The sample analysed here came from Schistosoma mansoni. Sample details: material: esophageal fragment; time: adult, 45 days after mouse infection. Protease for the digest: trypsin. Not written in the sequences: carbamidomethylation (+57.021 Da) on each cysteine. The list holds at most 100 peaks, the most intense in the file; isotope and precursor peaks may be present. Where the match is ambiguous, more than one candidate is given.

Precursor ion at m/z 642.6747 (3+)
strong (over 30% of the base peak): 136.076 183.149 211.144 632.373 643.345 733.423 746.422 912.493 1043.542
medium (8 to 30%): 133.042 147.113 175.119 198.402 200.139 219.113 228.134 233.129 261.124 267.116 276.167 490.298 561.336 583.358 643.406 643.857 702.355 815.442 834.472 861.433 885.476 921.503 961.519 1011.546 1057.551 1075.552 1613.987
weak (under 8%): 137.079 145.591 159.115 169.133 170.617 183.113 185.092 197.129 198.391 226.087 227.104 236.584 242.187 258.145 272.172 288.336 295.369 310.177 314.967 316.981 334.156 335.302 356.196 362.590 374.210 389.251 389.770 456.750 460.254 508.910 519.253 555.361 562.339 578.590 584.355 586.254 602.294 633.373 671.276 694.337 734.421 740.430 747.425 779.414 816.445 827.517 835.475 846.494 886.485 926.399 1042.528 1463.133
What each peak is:
y1 +R	175.12
y3 +TI	389.25
y4 +T	490.30
y5 +A	561.34
y6 +A	632.37
y7 +T	733.42
y8 +T	834.47
y9 +S	921.50
b7	583.36
b8 +Y	746.42
b2-NH3	211.14
a7	555.36
VAG internal	228.13
immonium C(cam)	133.04
immonium Y	136.08
immonium Y iso1	137.08
y5 iso1	562.34
y6 iso1	633.37
y7 iso1	734.42
b8 iso1	747.43
y8 iso1	835.48
Matches:
  KVVAGGAYVCSTTAATTIR (confidence 0.98)
PTMs: only the fixed ones | Formula: C82H140N24O27S | Calculated mass: 1925.0040 Da | Precursor mass error: -0.9 ppm | Cleavages seen: 10 of 18 | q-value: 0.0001 | Precursor neutral mass: 1925.002 Da
Likely interfering peptide: LPYPINQNAQK (2+, m/z 643.35): y1 147.11, b3 374.21, y4 460.25, y6 702.36, y7 815.44, y8 912.49, y9 1075.55